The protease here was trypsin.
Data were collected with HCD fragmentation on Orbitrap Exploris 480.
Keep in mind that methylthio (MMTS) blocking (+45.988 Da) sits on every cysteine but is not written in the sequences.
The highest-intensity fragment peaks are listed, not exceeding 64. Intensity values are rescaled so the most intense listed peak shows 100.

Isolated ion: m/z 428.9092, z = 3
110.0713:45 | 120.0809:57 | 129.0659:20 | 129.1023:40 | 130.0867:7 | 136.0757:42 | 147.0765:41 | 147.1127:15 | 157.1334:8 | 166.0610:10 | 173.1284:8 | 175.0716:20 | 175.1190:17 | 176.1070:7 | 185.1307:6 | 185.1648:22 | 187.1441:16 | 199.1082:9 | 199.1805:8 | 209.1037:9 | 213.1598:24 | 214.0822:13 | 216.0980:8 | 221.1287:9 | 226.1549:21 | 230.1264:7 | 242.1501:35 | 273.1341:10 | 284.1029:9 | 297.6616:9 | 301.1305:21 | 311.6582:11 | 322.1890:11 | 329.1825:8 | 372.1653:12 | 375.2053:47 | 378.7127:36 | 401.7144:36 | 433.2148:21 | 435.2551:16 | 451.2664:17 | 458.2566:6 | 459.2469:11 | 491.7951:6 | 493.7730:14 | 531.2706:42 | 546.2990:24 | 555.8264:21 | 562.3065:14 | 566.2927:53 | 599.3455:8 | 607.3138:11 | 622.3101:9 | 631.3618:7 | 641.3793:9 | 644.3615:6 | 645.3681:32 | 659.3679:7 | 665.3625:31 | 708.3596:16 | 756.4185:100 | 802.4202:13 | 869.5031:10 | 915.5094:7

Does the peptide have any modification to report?
No, there is none to report.

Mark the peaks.
147.08 a2 | 175.07 b2 | 175.12 y1 | 214.08 b3-H2O | 216.10 internal SGA | 242.15 internal GAL | 329.18 internal SGAL | 378.71 y6^2 | 435.26 y7^2 | 491.80 y8^2 | 531.27 y4 | 555.83 y10^2 | 599.35 y11^2 | 659.37 y5 | 756.42 y6 | 869.50 y7

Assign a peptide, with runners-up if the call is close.
1) SSGALLPKPQMR 0.99
Probable second peptide in the scan: YHAIHVDIYR (3+), giving 301.13 b2 | 372.17 b3 | 451.27 y3 | 566.29 y4 | 622.31 b5 | 665.36 y5 | 802.42 y6 | 915.51 y7